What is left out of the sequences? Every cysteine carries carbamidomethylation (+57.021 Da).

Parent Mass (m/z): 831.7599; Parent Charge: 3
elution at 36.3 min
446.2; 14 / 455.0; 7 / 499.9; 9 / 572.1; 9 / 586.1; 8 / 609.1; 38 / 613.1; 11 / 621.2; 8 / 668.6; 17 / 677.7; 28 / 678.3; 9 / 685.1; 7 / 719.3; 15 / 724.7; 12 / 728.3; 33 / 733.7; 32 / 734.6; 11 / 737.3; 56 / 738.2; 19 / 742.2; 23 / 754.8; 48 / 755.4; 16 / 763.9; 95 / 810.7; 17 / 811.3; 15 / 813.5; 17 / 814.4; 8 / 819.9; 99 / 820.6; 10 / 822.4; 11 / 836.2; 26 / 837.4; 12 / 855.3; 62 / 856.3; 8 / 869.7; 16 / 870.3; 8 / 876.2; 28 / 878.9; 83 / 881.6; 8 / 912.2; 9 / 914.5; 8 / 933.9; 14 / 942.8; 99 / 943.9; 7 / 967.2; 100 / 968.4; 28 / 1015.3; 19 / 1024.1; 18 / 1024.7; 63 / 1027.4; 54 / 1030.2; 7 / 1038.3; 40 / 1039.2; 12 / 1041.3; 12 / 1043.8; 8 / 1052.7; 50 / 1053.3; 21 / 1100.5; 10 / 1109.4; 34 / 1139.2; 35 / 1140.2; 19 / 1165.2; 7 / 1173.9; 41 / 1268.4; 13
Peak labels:
| m/z | ion |
|---|---|
| 609.1 | y5 |
| 737.3 | y6 +Q |
| 836.2 | y7 +V |
| 967.2 | y8 +M |
| 1038.3 | y9 +A |
| 1139.2 | y10 +T |
| 1268.4 | y11 +E |
| 685.1 | y12++ +T |
| 733.7 | y13++ +P |
| 819.9 | y15++ +GD |
| 876.2 | y16++ +I |
| 742.2 | b7 |
| 855.3 | b8 +I |
| 1027.4 | b10 +GD |
| 613.1 | b12++ +PT |
| 677.7 | b13++ +E |
| 728.3 | b14++ +T |
| 763.9 | b15++ +A |
| 878.9 | b17++ +MV |
| 942.8 | b18++ +Q |
| 1024.7 | b19++ +Y |
| 1052.7 | b20++ +G |
| 1109.4 | b21++ +L |
| 1173.9 | b22++ +E |
| 724.7 | y13-H2O++ |
| 810.7 | y15-H2O++ |
| 668.6 | b13-H2O++ |
| 719.3 | b14-H2O++ |
| 754.8 | b15-H2O++ |
| 933.9 | b18-H2O++ |
| 1015.3 | b19-H2O++ |
| 1043.8 | b20-H2O++ |
| 1100.5 | b21-H2O++ |
| 1165.2 | b22-H2O++ |
| 738.2 | y6 isotope |
| 837.4 | y7 isotope |
| 856.3 | b8 isotope |
| 968.4 | y8 isotope |
| 1039.2 | y9 isotope |
| 1140.2 | y10 isotope |
Call: IANDKSLIGDPTETAMVQYGLEK
Estimated probability: 0.99
Other contenders: -
Monoisotopic mass: 2492.2469 Da; Intensity explained: 84%; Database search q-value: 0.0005; Protein: P-type Ca(2+) transporter (C8U37_10563, A0A2T5IMW7); Protein's organism: Trichococcus patagoniensis; Measured neutral mass: 2492.258 Da

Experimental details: Sample source (organism): Trichococcus patagoniensis. The sample: strain: DSM 18806T; material: cells; treatment: growth at 30 °C; extract: French press lysate, in-gel tryptic digest; fraction: gel slice a. Digestion protease: trypsin. Spectra from LTQ Orbitrap, fragmentation method CID. Fragment m/z values are accurate only to about 0.5.